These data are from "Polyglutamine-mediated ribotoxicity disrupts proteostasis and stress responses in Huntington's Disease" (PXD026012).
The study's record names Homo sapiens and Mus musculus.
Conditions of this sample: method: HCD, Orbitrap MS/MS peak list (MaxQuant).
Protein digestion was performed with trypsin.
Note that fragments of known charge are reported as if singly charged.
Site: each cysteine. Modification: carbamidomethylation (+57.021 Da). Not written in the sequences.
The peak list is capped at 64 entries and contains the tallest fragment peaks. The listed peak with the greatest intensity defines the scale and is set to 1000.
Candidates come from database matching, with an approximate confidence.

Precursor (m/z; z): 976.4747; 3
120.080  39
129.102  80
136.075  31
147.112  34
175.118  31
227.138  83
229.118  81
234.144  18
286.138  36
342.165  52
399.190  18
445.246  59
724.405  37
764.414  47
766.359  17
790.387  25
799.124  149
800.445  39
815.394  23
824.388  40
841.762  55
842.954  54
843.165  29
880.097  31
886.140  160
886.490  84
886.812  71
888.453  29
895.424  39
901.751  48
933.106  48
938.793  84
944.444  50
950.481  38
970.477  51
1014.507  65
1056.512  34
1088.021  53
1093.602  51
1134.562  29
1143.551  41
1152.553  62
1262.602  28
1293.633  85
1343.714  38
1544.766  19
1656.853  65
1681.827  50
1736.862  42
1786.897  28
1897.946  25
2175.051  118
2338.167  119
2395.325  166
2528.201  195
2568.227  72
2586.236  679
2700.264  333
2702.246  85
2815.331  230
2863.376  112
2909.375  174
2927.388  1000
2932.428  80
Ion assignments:
2927.388  parent
2586.236  y23
2175.051  y19
1293.633  y23^2
938.793  y25^3
227.138  b2
129.102  y1-H2O
2568.227  y23-H2O
1656.853  y15
1014.507  y18^2
1088.021  y19^2
342.165  b3
970.477  parent-H2O^3
764.414  y14^2
1143.551  y20-NH3^2
286.138  int. LDG
147.112  y1
136.075  immonium Y
234.144  y2
399.190  b4
Proposed sequence: [+42.0106]-ALDGPEQM[+15.9949]ELEEGKAGSGLRQYYLSK 90%
PTMs: acetylation on the N-terminus and oxidation on M8; Elemental formula: C126H199N33O45S; Precursor mass error: +0.1 ppm; Bonds covered: 10 of 25; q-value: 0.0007; Observed mass: 2926.402 Da